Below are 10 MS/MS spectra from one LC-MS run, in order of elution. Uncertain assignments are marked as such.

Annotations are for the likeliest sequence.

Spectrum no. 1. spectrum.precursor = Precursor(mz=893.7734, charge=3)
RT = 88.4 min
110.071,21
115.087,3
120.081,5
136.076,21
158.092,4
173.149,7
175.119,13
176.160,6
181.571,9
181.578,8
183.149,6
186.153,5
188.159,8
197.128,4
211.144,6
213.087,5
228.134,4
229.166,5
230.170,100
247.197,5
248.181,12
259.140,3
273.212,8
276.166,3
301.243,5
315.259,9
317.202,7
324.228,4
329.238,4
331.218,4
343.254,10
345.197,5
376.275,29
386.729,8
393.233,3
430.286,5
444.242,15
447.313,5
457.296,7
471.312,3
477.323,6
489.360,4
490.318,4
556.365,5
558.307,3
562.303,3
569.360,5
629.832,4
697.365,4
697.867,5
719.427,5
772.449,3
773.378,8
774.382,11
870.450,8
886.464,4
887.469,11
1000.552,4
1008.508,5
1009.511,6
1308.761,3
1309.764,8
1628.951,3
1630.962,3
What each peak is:
ion	m/z
Imm-Y	136.076
y1-NH3	158.092
y1	175.119
internal GGL	228.134
tag ion	230.170
y2-NH3	259.140
y2	276.166
b1	317.202
b5(2+)	386.729
b2	430.286
b6(2+)	444.242
b3-NH3	569.360
b10(2+)	629.832
b5	772.449
b6-NH3	870.450
b6	887.469
b7	1000.552
y9	1008.508
y9 iso1	1009.511
Top hit: [TMT6plex]-SLRADDINSGYM[Oxidation]TDGGLNLYTR via the M+2 peak
Est. probability: 90%

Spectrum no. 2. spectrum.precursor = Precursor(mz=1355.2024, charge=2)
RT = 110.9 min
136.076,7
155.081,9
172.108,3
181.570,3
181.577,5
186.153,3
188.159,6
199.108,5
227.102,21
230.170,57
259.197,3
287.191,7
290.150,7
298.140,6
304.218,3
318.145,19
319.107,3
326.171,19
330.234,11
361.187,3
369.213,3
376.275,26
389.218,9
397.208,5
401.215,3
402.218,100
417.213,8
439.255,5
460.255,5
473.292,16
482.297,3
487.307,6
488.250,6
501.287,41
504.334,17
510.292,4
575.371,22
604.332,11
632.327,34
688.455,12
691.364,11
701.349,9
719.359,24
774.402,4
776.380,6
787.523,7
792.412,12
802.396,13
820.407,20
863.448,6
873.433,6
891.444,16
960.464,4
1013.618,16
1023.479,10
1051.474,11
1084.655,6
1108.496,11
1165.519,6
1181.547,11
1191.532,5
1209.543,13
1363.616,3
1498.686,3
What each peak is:
ion	m/z
Imm-Y	136.076
internal PG	155.081
internal TP	199.108
internal PE	227.102
tag ion	230.170
a1	259.197
b1	287.191
internal APE	298.140
internal PGY	318.145
internal C[Carbamidomethyl]GT	319.107
internal PEV	326.171
y1	376.275
internal VAPE	397.208
b2	402.218
internal PGYV	417.213
internal PEVL	439.255
a3	473.292
y2-NH3	487.307
internal PGYVA	488.250
b3	501.287
y2	504.334
internal PEVLA	510.292
y3	575.371
a4	604.332
b4	632.327
y4	688.455
a5	691.364
b5-H2O	701.349
b5	719.359
y5	787.523
a6	792.412
b6-H2O	802.396
b6	820.407
a7	863.448
b7-H2O	873.433
b7	891.444
y7	1013.618
a8	1023.479
b8	1051.474
y8	1084.655
b9	1108.496
a10	1181.547
b10-H2O	1191.532
b10	1209.543
b12	1363.616
Top hit: [TMT6plex]-GDVMSTAC[Carbamidomethyl]GTPGYVAPEVLAQK[TMT6plex]
Est. probability: 99%

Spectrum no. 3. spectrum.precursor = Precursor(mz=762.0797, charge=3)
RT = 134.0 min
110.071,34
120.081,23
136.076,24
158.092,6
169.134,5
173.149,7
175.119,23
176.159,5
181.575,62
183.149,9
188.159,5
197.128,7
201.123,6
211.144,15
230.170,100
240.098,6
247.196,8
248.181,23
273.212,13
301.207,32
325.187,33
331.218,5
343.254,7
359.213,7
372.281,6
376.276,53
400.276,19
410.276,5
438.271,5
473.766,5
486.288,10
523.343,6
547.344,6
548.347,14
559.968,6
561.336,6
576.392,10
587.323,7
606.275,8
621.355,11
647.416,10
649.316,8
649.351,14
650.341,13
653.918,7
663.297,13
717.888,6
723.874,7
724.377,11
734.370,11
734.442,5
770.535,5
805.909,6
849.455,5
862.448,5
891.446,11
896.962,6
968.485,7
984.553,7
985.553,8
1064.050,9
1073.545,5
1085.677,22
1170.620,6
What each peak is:
ion	m/z
Imm-F	120.081
Imm-Y	136.076
y1-NH3	158.092
y1	175.119
tag ion	230.170
a1	331.218
b1	359.213
y5	561.336
b3	587.323
b9(2+)	650.341
b10(2+)	723.874
b10(2+) iso1	724.377
y8	984.553
y8 iso1	985.553
y10	1170.620
Top hit: [TMT6plex]-EIDREQIADFYLSVVTR via the M+1 peak
Est. probability: 70%

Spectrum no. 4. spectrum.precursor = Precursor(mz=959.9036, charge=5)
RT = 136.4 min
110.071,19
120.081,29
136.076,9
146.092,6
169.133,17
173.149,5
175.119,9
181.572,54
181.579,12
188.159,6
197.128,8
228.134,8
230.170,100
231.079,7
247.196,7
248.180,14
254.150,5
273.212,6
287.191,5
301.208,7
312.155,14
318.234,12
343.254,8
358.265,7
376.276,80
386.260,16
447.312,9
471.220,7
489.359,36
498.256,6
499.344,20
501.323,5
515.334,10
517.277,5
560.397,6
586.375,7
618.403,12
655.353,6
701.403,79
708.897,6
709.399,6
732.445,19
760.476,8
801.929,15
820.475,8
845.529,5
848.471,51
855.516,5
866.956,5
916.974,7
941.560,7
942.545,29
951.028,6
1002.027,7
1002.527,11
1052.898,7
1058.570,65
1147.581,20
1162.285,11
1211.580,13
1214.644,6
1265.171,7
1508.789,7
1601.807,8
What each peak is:
ion	m/z
Imm-H	110.071
Imm-F	120.081
internal VP-CO	169.133
internal VP	197.128
tag ion	230.170
internal PGV	254.150
b1	287.191
internal DVP	312.155
a2	358.265
y1	376.276
b2	386.260
y2	447.312
b3	499.344
y7(2+)	515.334
y3	560.397
b4	586.375
b5	701.403
y10(2+)	708.897
y10(2+) iso1	709.399
y5	760.476
y12(2+)	801.929
a6	820.475
b6	848.471
y14(2+)	916.974
y16(2+)	1002.027
y16(2+) iso1	1002.527
y27(3+)	1058.570
b9-CH4SO	1147.581
y30(3+)	1162.285
b9	1211.580
Top hit: [TMT6plex]-GVLSDFM[Oxidation]TDVPVDPGVVHRTPVVEGLTEGEEEELRAELAK[TMT6plex] via the M+1 peak
Est. probability: 90%

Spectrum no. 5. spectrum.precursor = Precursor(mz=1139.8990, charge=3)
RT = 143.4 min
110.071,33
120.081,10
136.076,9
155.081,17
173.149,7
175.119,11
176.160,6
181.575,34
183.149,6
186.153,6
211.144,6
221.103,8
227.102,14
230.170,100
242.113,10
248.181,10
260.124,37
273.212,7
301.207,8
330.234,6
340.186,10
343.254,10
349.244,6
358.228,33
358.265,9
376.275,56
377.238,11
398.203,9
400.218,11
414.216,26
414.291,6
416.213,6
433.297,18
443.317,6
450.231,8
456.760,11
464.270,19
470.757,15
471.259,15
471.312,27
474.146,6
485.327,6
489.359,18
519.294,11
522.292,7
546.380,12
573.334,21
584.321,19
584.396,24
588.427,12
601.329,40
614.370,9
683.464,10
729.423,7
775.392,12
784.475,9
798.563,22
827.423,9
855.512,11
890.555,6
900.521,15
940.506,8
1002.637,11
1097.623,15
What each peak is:
ion	m/z
Imm-H	110.071
Imm-F	120.081
tag ion	230.170
y3-H2O	242.113
y3	260.124
internal PEI	340.186
a1	349.244
b1	377.238
b5(2+)	414.216
b2	464.270
b6(2+)	470.757
b6(2+) iso1	471.259
a3	573.334
b8(2+)	584.321
b3	601.329
b5	827.423
b6	940.506
Top hit: [TMT6plex]-FSHPEIVQLVSELETERNASMATASAEPGS via the M+1 peak
Est. probability: 60%

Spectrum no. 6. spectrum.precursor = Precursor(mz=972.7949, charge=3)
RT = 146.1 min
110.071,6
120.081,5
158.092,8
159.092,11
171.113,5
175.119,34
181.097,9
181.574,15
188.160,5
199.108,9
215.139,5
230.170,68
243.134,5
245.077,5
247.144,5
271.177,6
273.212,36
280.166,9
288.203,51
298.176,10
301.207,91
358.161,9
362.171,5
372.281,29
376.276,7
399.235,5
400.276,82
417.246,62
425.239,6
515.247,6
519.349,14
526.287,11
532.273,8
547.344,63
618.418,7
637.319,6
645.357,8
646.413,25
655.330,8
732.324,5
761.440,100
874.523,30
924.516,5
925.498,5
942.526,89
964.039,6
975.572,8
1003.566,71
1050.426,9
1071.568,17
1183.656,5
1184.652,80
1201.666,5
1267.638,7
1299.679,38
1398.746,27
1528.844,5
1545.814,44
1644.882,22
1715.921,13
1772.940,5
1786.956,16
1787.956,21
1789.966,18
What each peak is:
ion	m/z
Imm-H	110.071
y1-NH3	158.092
Imm-W	159.092
y1	175.119
tag ion	230.170
y5(2+)	280.166
b4	732.324
b7	1050.426
y12	1267.638
Top hit: [TMT6plex]-DEEEM[Oxidation]NGWLEAVANSVAEHAEIAR via the M+1 peak
Est. probability: 40%

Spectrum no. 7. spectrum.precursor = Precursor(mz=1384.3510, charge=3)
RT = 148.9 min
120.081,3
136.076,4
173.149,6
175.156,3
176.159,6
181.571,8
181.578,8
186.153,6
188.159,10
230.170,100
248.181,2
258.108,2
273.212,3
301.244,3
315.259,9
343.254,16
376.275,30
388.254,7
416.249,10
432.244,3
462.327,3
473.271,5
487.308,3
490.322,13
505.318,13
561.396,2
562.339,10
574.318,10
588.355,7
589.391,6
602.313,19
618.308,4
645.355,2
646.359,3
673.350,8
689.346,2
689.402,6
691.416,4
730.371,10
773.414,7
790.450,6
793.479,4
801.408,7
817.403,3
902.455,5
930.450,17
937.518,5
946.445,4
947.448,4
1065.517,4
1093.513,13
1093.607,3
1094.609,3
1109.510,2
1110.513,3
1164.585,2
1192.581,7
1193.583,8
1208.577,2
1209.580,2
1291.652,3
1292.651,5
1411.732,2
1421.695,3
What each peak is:
ion	m/z
Imm-F	120.081
Imm-Y	136.076
tag ion	230.170
a1	315.259
b1	343.254
y1	376.275
a2	462.327
y2-H2O	487.308
b2	490.322
y2	505.318
a3	561.396
b3	589.391
y4	691.416
b5	793.479
Top hit: [TMT6plex]-LFVFGLQGDVAEQPRPDVAFYPNYDDC[Carbamidomethyl]DSVEK[TMT6plex] via the M+2 peak
Est. probability: 60%

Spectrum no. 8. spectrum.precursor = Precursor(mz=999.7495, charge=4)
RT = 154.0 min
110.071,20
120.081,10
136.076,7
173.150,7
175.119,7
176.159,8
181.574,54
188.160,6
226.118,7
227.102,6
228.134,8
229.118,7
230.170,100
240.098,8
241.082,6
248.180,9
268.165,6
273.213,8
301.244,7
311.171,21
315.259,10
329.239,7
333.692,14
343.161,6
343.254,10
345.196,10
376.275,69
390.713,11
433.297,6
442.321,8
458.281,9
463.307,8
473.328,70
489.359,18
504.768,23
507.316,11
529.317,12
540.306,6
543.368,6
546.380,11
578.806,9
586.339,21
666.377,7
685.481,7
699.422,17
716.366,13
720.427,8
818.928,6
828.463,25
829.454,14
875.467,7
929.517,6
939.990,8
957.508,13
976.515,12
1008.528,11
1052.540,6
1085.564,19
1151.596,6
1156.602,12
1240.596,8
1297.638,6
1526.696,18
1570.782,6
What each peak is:
ion	m/z
Imm-H	110.071
Imm-F	120.081
tag ion	230.170
a1	315.259
internal LDN	343.161
b1	343.254
y1	376.275
y2	507.316
b4	586.339
b5	699.422
y4	720.427
y12(2+)	818.928
b6	828.463
y13(2+)	875.467
a7	929.517
y14(2+)	939.990
b7	957.508
y15(2+)	1008.528
b8	1085.564
b9	1156.602
y19(2+)	1240.596
Top hit: [TMT6plex]-IGGELEEQAVM[Oxidation]LDDFSHELESTQSRLDNVMK[TMT6plex] via the M+1 peak
Est. probability: 98%

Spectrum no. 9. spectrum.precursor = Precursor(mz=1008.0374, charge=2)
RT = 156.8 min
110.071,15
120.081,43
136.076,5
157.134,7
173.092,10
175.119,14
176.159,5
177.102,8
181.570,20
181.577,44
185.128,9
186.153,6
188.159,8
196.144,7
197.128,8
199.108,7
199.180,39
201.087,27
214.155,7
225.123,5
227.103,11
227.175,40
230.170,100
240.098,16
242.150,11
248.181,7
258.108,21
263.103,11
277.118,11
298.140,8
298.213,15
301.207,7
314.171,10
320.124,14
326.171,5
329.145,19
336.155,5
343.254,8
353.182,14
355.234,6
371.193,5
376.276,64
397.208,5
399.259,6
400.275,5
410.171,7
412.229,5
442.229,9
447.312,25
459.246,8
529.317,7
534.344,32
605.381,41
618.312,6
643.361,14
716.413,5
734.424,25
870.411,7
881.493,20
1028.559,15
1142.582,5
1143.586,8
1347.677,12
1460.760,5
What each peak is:
ion	m/z
Imm-F	120.081
a2	199.180
b2	227.175
tag ion	230.170
b3	298.213
internal LAE	314.171
internal GFD	320.124
internal AEQ	329.145
internal EQL-H2O	353.182
internal EQL	371.193
y1	376.276
internal FDF	410.171
internal LAEQ	442.229
y2	447.312
y3	534.344
y4	605.381
y5-H2O	716.413
y5	734.424
y6	881.493
y7	1028.559
y8	1143.586
y10	1347.677
y11	1460.760
Top hit: LLAEQLGFDFFEASAK[TMT6plex]
Est. probability: 99%

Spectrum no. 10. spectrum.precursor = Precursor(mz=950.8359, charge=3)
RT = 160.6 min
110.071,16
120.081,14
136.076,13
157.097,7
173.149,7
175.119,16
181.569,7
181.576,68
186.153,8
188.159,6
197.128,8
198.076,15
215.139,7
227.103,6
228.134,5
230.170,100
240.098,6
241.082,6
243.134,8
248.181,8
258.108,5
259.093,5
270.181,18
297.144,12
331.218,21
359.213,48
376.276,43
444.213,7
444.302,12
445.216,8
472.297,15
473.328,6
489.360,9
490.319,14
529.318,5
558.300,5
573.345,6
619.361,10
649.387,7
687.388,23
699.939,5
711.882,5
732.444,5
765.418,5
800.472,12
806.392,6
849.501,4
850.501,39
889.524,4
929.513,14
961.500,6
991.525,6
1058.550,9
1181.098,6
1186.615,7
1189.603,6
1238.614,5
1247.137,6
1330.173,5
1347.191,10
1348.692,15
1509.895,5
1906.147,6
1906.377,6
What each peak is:
ion	m/z
Imm-F	120.081
tag ion	230.170
a1	331.218
b1	359.213
y1	376.276
a2	444.302
b2	472.297
y2	490.319
b3	573.345
y3	619.361
b4	687.388
y4	732.444
b5	800.472
b6	929.513
b7	1058.550
y17-NH3(2+)	1181.098
b8	1186.615
y17(2+)	1189.603
Top hit: [TMT6plex]-EITNLEEQLEQFREELENK[TMT6plex] via the M+1 peak
Est. probability: 99%

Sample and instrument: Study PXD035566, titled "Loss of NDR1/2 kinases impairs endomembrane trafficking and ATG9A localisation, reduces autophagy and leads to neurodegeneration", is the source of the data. Material from Mus musculus was analysed. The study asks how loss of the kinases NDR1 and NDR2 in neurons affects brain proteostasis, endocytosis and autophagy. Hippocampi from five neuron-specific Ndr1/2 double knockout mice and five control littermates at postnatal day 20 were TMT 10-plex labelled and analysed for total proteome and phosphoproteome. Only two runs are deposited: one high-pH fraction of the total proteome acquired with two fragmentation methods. Hippocampus lysis, trypsin digestion, TMT 10-plex labelling, pooling, C18 cleanup, sequential TiO2/Fe-NTA phosphoenrichment (flow-through for total proteome), high-pH reversed-phase fractionation; DDA on Orbitrap Eclipse with HCD MS2 or SPS MS3. The sample was digested using trypsin. Run on Orbitrap Eclipse, fragmented with HCD.